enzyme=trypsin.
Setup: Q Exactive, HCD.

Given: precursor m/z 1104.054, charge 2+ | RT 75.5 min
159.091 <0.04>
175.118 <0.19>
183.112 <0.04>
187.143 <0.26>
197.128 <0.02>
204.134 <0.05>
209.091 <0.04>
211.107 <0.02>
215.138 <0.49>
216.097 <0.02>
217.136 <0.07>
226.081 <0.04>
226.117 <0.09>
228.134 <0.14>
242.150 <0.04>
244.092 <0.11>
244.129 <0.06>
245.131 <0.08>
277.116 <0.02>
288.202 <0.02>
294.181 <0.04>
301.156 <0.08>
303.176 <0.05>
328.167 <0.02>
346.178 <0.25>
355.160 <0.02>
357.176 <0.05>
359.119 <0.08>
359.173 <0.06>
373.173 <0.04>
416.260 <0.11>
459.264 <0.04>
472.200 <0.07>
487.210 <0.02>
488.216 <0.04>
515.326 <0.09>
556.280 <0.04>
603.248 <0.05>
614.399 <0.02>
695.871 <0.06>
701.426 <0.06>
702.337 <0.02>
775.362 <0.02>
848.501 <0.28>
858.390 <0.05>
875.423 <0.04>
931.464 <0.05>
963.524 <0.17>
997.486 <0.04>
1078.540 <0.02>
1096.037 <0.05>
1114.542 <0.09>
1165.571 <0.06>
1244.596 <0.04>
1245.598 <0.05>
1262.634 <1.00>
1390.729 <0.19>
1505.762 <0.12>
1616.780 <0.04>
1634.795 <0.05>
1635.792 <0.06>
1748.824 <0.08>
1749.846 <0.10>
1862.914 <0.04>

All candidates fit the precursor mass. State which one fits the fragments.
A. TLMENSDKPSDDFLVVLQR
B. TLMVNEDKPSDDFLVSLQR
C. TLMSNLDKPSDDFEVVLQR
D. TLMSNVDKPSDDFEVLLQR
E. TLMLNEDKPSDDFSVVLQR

TLMLNEDKPSDDFSVVLQR, labeled E. b and y ions matched in the spectrum: 8 for A, 6 for B, 9 for C, 6 for D and 22 for E.

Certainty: confident, 99%
Labelled peaks: 175.118 y1, 303.176 y2, 416.260 y3, 515.326 y4, 614.399 y5, 701.426 y6, 848.501 y7, 963.524 y8, 1078.540 y9, 1165.571 y10, 1262.634 y11, 1390.729 y12, 695.871 y12^2+, 1505.762 y13, 1634.795 y14, 1748.824 y15, 931.464 y16^2+, 215.138 b2, 346.178 b3, 459.264 b4, 702.337 b6, 1244.596 b11, 1245.598 y11-NH3, 1616.780 y14-H2O, 197.128 b2-H2O, 328.167 b3-H2O, 556.280 b5-NH3, 187.143 a2, 216.097 internal NE-CO, 217.136 internal LM-CO, 226.081 internal NE-H2O, 228.134 internal LN, 242.150 internal LQ, 244.092 internal NE, 244.129 internal DK, 245.131 internal LM, 355.160 internal EDK-H2O, 357.176 internal LNE, 359.119 internal NED, 359.173 internal MLN, 373.173 internal EDK, 472.200 internal LNED, 487.210 internal NEDK, 488.216 internal MLNE, 1635.792 y14 M+1